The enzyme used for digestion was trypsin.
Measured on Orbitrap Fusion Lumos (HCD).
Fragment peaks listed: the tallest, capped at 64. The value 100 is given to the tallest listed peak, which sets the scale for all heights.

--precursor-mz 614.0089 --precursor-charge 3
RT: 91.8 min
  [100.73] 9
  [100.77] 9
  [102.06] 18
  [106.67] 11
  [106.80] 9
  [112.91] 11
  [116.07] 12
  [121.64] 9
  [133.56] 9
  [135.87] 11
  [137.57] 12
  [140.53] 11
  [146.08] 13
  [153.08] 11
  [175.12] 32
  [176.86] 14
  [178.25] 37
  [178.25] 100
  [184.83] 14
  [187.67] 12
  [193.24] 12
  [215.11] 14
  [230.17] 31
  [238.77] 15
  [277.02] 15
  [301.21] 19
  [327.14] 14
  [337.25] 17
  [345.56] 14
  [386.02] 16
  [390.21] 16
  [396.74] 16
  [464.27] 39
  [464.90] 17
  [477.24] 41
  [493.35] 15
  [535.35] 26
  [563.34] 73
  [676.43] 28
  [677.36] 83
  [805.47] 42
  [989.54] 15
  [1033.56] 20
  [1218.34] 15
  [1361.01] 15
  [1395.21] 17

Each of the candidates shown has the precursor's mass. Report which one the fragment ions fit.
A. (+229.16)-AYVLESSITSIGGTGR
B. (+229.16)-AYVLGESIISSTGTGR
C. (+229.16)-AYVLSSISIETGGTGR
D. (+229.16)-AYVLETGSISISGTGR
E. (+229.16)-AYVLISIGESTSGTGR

D, namely (+229.16)-AYVLETGSISISGTGR.

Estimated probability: 0.99
Fragment assignments: {"y7": 677.36, "b3": 563.34, "b5": 805.47, "y5": 477.24, "b2": 464.27, "y1": 175.12, "intact tag": 230.17, "b4": 676.43, "a3": 535.35, "b1": 301.21, "immonium E": 102.06, "y4": 390.21, "y2-NH3": 215.11}